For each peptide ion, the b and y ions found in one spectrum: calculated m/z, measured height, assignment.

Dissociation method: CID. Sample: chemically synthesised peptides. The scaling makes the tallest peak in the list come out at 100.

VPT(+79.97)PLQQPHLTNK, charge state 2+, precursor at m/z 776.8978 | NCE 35
261.156 Th / 6 y2, 355.203 Th / 5 y6++, 362.203 Th / 18 y3
378.142 Th / 44 b3, 419.233 Th / 2 y7++, 475.195 Th / 16 b4
483.262 Th / 25 y8++, 539.758 Th / 4 b9++, 539.804 Th / 8 y9++
588.279 Th / 49 b5, 596.300 Th / 7 b10++, 612.346 Th / 20 y5
646.824 Th / 12 b11++, 678.837 Th / 33 y11++, 703.845 Th / 31 b12++
709.399 Th / 100 y6, 716.338 Th / 27 b6, 727.364 Th / 5 y12++
837.458 Th / 16 y7, 844.396 Th / 21 b7, 941.449 Th / 2 b8
965.516 Th / 32 y8, 1078.508 Th / 10 b9, 1175.653 Th / 79 y10
1191.592 Th / 20 b10, 1292.640 Th / 3 b11, 1356.667 Th / 2 y11
1406.683 Th / 4 b12

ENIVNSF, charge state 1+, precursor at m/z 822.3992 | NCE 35
244.093 Th / 5 b2, 253.118 Th / 3 y2, 357.177 Th / 44 b3
367.161 Th / 16 y3, 456.245 Th / 55 b4, 466.230 Th / 30 y4
570.288 Th / 42 b5, 579.314 Th / 16 y5, 657.320 Th / 100 b6
693.357 Th / 2 y6

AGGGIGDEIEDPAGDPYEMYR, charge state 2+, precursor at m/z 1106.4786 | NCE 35
338.182 Th / 2 y2, 469.223 Th / 5 y3, 528.241 Th / 3 b7
598.265 Th / 5 y4, 657.284 Th / 4 b8, 761.329 Th / 1 y5
770.368 Th / 7 b9, 858.381 Th / 77 y6, 899.411 Th / 12 b10
900.375 Th / 2 y15++, 928.886 Th / 5 y16++, 973.408 Th / 8 y7
985.428 Th / 4 y17++, 1013.939 Th / 3 y18++, 1014.437 Th / 53 b11
1030.430 Th / 23 y8, 1042.449 Th / 10 y19++, 1182.527 Th / 14 b13
1198.520 Th / 100 y10, 1239.549 Th / 5 b14, 1313.547 Th / 37 y11
1354.576 Th / 36 b15, 1442.589 Th / 30 y12, 1555.673 Th / 12 y13
1614.692 Th / 3 b17, 1684.716 Th / 7 y14, 1743.734 Th / 4 b18
1799.743 Th / 3 y15, 1856.764 Th / 7 y16, 1874.775 Th / 2 b19

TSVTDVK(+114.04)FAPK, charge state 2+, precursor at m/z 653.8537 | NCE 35
189.087 Th / 2 b2, 244.166 Th / 46 y2, 288.155 Th / 5 b3
315.203 Th / 27 y3, 352.708 Th / 2 y5++, 389.203 Th / 10 b4
402.242 Th / 1 y6++, 459.756 Th / 4 y7++, 462.271 Th / 47 y4
504.230 Th / 11 b5, 510.280 Th / 23 y8++, 532.275 Th / 3 b9++
559.814 Th / 95 y9++, 603.298 Th / 28 b6, 704.409 Th / 60 y5
803.477 Th / 41 y6, 845.436 Th / 22 b7, 918.504 Th / 61 y7
992.505 Th / 24 b8, 1019.552 Th / 100 y8, 1063.542 Th / 62 b9
1118.620 Th / 14 y9, 1160.595 Th / 4 b10